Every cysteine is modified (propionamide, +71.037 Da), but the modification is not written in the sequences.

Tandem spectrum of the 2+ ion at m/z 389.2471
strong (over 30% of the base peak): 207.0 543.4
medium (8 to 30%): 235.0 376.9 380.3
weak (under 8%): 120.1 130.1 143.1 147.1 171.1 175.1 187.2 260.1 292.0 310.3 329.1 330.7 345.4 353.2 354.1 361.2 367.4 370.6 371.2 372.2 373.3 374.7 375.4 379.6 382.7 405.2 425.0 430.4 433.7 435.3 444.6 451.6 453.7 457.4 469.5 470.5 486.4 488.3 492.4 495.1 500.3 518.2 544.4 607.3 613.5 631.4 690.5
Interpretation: SFGILIK
Chance of being right: 99%
PTMs: none | Mass error: +0.0 ppm | Bonds covered: 5 of 6 | Residues whose order the peaks leave open: S1-F2
Annotated peaks: 543.4: y5; 207.0: a2; 235.0: b2; 380.3: prec-H2O^2; 373.3: y3; 260.1: y2; 631.4: b6; 147.1: y1; 544.4: y5+i; 518.2: b5; 292.0: b3

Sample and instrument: Sample details: run type: fraction series; organism: Methanosaeta and Candidatus Velamenicoccus archaeovorus (enrichment culture); material: cells; medium: methanogenic medium with limonene as carbon source; fraction: gel slice 10. Enzymatic digestion was performed using trypsin. The peptide ions were fragmented by CID; the mass spectrometer was LTQ Orbitrap Velos. Expect fragment mass errors of up to 0.5 m/z.